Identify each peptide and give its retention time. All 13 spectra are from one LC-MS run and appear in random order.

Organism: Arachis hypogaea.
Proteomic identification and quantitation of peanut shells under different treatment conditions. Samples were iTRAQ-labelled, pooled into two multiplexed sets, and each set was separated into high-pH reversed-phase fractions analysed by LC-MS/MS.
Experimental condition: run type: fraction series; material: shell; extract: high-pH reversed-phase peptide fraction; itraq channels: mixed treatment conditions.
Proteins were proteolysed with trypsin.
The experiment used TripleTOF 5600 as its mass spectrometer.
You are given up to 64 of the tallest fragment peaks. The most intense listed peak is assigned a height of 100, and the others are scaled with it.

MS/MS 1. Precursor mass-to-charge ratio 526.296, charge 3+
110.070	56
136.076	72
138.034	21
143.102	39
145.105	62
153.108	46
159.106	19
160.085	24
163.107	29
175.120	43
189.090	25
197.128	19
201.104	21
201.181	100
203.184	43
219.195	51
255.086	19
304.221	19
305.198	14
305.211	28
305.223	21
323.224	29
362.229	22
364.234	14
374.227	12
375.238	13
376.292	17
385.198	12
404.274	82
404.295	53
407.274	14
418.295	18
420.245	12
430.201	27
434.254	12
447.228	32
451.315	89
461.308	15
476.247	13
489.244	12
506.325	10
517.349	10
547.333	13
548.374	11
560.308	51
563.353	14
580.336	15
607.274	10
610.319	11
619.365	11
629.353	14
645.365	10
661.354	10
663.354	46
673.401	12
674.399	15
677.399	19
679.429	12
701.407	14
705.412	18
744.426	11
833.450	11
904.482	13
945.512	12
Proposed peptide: (itraq8)-VPMSNALISGQR
ID confidence: 0.99
Lower-ranked matches: none
Marked peaks: y1 = 175.120, whole tag = 305.211, a1 = 376.292, b1 = 404.274, y4-NH3 = 430.201, y4 = 447.228, y5 = 560.308, y6 = 673.401, b4-H2O = 701.407, y7 = 744.426, b5 = 833.450, b6 = 904.482, y9 = 945.512
RT (min): 19.5

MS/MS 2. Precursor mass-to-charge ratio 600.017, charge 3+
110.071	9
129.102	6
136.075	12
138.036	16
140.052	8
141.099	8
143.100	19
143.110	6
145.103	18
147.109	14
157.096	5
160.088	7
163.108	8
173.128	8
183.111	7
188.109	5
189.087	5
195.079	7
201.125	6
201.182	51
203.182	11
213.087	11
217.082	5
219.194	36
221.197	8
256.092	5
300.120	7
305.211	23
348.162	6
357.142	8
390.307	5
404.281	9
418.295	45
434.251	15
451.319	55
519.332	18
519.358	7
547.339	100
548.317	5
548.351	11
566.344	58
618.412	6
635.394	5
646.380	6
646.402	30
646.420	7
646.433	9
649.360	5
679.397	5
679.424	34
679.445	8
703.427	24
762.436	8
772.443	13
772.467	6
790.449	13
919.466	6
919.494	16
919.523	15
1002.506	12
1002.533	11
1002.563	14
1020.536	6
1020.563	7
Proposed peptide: (itraq8)-LEVGSETVIDK(itraq8)
ID confidence: 0.99
Lower-ranked matches: none
Marked peaks: internal-VG-CO = 129.102, internal-VG = 157.096, internal-TV-CO = 173.128, internal-TV-H2O = 183.111, internal-SE-CO = 189.087, internal-TV = 201.125, internal-SE = 217.082, whole tag = 305.211, a1 = 390.307, b1 = 418.295, y1 = 451.319, b2 = 547.339, y7^2 = 548.317, y2 = 566.344, a3 = 618.412, b3 = 646.402, y3 = 679.424, b4 = 703.427, b5-H2O = 772.443, b5 = 790.449, b6 = 919.494, b7-H2O = 1002.533, b7 = 1020.563
RT (min): 19.9

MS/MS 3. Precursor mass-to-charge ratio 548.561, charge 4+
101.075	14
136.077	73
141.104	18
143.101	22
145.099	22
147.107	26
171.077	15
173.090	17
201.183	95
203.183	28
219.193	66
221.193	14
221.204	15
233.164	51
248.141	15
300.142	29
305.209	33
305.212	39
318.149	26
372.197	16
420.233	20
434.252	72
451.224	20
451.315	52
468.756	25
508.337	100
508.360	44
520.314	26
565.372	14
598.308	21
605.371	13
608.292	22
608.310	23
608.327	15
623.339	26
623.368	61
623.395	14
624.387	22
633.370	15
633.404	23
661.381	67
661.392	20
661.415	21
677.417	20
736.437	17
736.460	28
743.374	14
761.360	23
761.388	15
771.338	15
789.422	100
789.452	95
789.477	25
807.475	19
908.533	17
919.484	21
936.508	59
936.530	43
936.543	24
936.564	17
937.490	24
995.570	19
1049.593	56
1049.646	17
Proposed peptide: (itraq8)-ENIQFIFSTALDGK(itraq8)
ID confidence: 0.95
Lower-ranked matches: none
Marked peaks: whole tag = 305.212, b1 = 434.252, y1 = 451.315, y2 = 508.337, y3 = 623.368, b3 = 661.381, y4 = 736.460, b4 = 789.452, y5-H2O = 789.477, y5 = 807.475, y6 = 908.533, b5-NH3 = 919.484, b5 = 936.508, y7 = 995.570, b6 = 1049.593
RT (min): 47.2

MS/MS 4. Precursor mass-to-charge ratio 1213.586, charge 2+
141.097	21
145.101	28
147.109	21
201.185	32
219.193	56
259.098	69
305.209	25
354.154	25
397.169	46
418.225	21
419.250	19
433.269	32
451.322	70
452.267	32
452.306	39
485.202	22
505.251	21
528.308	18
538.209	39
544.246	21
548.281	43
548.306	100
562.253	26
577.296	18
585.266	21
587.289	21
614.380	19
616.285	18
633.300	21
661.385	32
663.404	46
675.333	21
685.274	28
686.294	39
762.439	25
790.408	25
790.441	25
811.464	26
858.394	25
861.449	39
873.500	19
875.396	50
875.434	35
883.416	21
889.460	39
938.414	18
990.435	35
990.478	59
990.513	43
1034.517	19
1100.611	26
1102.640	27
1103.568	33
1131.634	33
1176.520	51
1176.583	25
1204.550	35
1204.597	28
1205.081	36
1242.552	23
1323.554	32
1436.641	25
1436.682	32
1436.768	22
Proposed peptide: (itraq8)-QDIEAELFGEDQNQSWGR
ID confidence: 0.99
Lower-ranked matches: none
Marked peaks: whole tag = 305.209, y3 = 418.225, b1 = 433.269, y4 = 505.251, b2 = 548.306, y5-NH3 = 616.285, y5 = 633.300, b3 = 661.385, y7-NH3 = 858.394, b5 = 861.449, y7 = 875.396, y8 = 990.435, b6 = 990.513, b7 = 1103.568, y10 = 1176.520, p-H2O^2 = 1204.597, p-NH3^2 = 1205.081, y11 = 1323.554, y12 = 1436.641
RT (min): 40.9

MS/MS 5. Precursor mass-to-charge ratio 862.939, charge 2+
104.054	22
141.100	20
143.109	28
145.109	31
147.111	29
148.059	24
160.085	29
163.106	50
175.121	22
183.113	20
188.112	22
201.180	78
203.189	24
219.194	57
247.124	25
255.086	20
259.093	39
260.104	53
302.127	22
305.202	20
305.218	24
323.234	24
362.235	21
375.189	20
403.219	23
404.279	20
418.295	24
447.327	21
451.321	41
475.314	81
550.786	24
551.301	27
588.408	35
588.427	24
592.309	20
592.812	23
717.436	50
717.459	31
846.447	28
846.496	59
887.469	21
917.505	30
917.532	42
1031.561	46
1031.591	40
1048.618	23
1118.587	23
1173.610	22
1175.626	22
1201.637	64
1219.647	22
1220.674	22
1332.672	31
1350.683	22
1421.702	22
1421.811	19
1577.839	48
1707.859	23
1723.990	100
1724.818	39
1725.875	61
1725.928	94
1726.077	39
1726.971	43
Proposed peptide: (itraq8)-GILEEANSTMQVE
ID confidence: 0.99
Lower-ranked matches: none
Marked peaks: imm(M) = 104.054, y1 = 148.059, y2 = 247.124, b1 = 362.235, y3 = 375.189, a2 = 447.327, b2 = 475.314, b3 = 588.408, b4 = 717.436, b5 = 846.496, b6 = 917.532, b7 = 1031.561, b8 = 1118.587, b9-H2O = 1201.637, b9 = 1219.647, b10-H2O = 1332.672, b10 = 1350.683, b12 = 1577.839
RT (min): 30.7

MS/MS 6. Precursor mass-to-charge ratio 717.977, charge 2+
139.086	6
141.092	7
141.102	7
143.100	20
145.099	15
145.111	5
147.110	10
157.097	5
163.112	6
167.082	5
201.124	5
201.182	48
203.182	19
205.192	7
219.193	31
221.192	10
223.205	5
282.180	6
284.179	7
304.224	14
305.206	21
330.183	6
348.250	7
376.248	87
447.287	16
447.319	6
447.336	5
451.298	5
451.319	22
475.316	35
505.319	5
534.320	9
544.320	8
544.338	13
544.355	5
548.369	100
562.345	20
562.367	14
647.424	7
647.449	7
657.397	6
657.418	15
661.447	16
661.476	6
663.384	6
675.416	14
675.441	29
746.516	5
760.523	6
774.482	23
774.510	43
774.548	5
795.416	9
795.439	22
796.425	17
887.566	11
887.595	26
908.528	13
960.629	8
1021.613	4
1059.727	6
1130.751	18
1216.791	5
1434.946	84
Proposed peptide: (itraq8)-AVSLVLPK(itraq8)
ID confidence: 0.99
Lower-ranked matches: none
Marked peaks: internal-SL = 201.124, a1 = 348.250, b1 = 376.248, a2 = 447.319, y1 = 451.319, b2 = 475.316, b3-H2O = 544.338, y2 = 548.369, b3 = 562.345, b4-H2O = 657.418, y3 = 661.447, b4 = 675.441, y4 = 760.523, b5 = 774.510, b6 = 887.595, y6 = 960.629, y7 = 1059.727, p = 1434.946
RT (min): 23.1

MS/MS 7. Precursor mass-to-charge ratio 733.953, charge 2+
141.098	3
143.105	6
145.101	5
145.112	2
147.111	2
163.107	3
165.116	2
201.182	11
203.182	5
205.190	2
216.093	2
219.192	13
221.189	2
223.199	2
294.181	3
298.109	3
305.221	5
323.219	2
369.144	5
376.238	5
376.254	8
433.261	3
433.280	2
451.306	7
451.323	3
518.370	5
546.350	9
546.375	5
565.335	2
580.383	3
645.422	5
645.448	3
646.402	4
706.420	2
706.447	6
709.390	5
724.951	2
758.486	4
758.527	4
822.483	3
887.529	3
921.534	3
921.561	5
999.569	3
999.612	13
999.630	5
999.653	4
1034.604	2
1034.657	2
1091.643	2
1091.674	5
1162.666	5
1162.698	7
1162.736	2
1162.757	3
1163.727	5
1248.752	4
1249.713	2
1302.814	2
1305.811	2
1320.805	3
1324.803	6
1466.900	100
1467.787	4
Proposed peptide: (itraq8)-AGIVIEEK(itraq8)
ID confidence: 0.99
Lower-ranked matches: none
Marked peaks: b1 = 376.254, b2 = 433.280, y1 = 451.323, a3 = 518.370, b3 = 546.350, b4 = 645.422, y3 = 709.390, p-H2O^2 = 724.951, b5 = 758.527, y4 = 822.483, y5 = 921.561, y6 = 1034.657, y7 = 1091.674
RT (min): 15.1

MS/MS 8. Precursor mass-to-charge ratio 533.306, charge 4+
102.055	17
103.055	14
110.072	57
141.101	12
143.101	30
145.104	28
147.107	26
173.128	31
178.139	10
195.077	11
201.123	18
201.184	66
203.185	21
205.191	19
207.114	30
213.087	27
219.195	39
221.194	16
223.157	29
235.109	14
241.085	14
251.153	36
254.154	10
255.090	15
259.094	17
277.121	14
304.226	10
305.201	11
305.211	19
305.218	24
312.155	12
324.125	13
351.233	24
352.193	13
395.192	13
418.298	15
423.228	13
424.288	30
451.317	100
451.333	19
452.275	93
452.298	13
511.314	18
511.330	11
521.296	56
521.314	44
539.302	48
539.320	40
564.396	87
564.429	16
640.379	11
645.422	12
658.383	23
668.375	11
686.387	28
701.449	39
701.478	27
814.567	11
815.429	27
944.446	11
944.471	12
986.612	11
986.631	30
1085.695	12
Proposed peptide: (itraq8)-FSFEETVATLHLK(itraq8)
ID confidence: 0.99
Lower-ranked matches: none
Marked peaks: imm(E) = 102.055, imm(H) = 110.072, internal-TV-CO = 173.128, internal-TV = 201.123, internal-SF-CO = 207.114, internal-SF = 235.109, internal-EE = 259.094, whole tag = 305.211, y3^2 = 351.233, a1 = 424.288, y1 = 451.317, b1 = 452.275, a2 = 511.314, b2-H2O = 521.296, b2 = 539.320, y2 = 564.396, a3 = 658.383, b3-H2O = 668.375, b3 = 686.387, y3 = 701.449, b4 = 815.429, b5 = 944.471, y6 = 986.631, y7 = 1085.695
RT (min): 41.1

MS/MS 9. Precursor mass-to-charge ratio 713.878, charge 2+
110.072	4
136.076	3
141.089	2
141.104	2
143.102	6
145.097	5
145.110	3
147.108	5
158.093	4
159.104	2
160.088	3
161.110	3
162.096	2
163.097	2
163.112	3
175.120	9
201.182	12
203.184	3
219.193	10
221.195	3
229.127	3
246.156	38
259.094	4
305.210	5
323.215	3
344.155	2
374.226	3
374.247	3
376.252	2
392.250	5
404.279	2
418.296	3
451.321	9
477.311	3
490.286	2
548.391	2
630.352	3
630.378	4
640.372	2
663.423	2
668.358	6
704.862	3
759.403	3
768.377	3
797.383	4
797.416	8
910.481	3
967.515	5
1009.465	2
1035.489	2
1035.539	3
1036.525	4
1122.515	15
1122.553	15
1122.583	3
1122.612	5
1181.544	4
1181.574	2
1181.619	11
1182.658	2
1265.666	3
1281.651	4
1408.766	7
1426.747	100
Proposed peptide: (itraq8)-SFEELGVDAR
ID confidence: 0.99
Lower-ranked matches: none
Marked peaks: y1-NH3 = 158.093, y1 = 175.120, y2-NH3 = 229.127, y2 = 246.156, y3-NH3 = 344.155, b1 = 392.250, y6 = 630.352, a3 = 640.372, b3 = 668.358, p-H2O^2 = 704.862, y7 = 759.403, b4 = 797.383, b5 = 910.481, b6 = 967.515, b8 = 1181.619, p = 1426.747
RT (min): 18.6

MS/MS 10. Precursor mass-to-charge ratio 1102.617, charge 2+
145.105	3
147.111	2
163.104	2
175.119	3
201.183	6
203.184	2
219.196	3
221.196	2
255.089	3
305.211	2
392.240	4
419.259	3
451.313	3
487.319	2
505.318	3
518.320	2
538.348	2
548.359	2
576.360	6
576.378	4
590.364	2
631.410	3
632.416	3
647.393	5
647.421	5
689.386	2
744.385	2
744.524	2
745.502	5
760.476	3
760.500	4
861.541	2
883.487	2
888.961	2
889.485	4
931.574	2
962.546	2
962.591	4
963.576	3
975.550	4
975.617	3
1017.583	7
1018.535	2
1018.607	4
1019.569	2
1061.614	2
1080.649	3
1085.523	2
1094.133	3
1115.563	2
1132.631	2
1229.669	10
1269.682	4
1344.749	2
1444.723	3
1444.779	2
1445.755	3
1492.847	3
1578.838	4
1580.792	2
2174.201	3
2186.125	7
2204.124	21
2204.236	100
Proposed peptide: (itraq8)-SLAALTNPDGATVVSTINR
ID confidence: 0.99
Lower-ranked matches: none
Marked peaks: y1 = 175.119, whole tag = 305.211, b1 = 392.240, b2-H2O = 487.319, b2 = 505.318, a3 = 548.359, b3 = 576.360, b4 = 647.393, y6 = 689.386, b5 = 760.476, b6 = 861.541, y8 = 889.485, b7 = 975.550, y10 = 1017.583, y11-NH3 = 1115.563, y14 = 1444.723
RT (min): 30.5

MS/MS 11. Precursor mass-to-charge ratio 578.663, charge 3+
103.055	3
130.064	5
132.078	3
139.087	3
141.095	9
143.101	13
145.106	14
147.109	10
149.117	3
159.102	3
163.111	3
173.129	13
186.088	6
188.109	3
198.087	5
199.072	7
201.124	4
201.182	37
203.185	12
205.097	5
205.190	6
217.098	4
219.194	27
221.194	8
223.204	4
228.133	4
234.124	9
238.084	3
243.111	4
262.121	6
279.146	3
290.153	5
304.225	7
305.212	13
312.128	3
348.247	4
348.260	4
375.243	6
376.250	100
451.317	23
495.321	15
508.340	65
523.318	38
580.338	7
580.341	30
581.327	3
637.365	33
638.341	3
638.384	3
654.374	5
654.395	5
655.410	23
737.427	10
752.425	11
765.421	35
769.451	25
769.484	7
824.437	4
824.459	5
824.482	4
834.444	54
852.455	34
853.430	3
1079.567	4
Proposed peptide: (itraq8)-AFGGQSLNFGK(itraq8)
ID confidence: 0.99
Lower-ranked matches: none
Marked peaks: internal-SL-CO = 173.129, internal-GQ = 186.088, internal-SL = 201.124, internal-FG = 205.097, internal-LN = 228.133, internal-NF-CO = 234.124, internal-GGQ = 243.111, internal-NF = 262.121, whole tag = 305.212, a1 = 348.260, b1 = 376.250, y1 = 451.317, a2 = 495.321, y2 = 508.340, b2 = 523.318, b3 = 580.341, b4 = 637.365, y3-NH3 = 638.384, y3 = 655.410, a5 = 737.427, y4-NH3 = 752.425, b5 = 765.421, y4 = 769.451, a6 = 824.459, b6-H2O = 834.444, b6 = 852.455
RT (min): 22.2

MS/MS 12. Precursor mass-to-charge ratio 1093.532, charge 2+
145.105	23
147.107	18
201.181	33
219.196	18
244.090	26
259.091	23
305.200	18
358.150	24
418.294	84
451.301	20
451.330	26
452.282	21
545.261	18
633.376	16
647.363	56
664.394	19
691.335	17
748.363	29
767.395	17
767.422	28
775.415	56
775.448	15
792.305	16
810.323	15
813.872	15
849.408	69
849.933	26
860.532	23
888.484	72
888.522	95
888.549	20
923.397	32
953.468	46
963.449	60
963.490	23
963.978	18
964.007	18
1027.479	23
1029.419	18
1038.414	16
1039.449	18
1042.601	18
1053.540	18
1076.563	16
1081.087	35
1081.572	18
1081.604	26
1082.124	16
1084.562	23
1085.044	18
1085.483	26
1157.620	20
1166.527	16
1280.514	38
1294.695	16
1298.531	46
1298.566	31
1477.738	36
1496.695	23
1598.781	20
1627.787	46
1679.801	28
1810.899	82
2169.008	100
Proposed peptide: (itraq8)-IGGDQLPGDHSNMAIDQN
ID confidence: 0.99
Lower-ranked matches: none
Marked peaks: y2-NH3 = 244.090, b1 = 418.294, b4 = 647.363, b12^2 = 748.363, b5 = 775.415, b14^2 = 849.408, b6 = 888.522, b16^2 = 963.449, b17^2 = 1027.479, y9 = 1029.419, b8 = 1042.601, b9 = 1157.620, y12-H2O = 1280.514, b10 = 1294.695, y12 = 1298.531, b12-H2O = 1477.738, b14-H2O = 1679.801, b15 = 1810.899
RT (min): 17.2

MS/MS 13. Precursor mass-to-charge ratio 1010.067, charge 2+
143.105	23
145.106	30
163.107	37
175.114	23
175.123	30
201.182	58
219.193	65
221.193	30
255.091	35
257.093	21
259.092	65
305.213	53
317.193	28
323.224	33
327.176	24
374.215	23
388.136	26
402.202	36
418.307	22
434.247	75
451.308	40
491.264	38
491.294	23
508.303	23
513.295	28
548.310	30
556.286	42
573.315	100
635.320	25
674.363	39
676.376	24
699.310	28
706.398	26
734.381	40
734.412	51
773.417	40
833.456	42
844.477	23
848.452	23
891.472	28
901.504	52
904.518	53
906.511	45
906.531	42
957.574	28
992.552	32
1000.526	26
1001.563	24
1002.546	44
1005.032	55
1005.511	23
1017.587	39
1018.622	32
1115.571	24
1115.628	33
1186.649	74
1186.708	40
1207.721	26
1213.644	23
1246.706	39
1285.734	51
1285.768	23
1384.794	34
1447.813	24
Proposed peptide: (itraq8)-EGGSVVALTGAVTPPGFR
ID confidence: 0.99
Lower-ranked matches: none
Marked peaks: whole tag = 305.213, b1 = 434.247, y5-NH3 = 556.286, y5 = 573.315, b4 = 635.320, y6 = 674.363, b5 = 734.412, y7 = 773.417, b6 = 833.456, y8 = 844.477, y9 = 901.504, b7 = 904.518, p-NH3^2 = 1001.563, y10 = 1002.546, b8 = 1017.587, y11 = 1115.628, y12 = 1186.649, b11 = 1246.706, y13 = 1285.734, y14 = 1384.794
RT (min): 32.6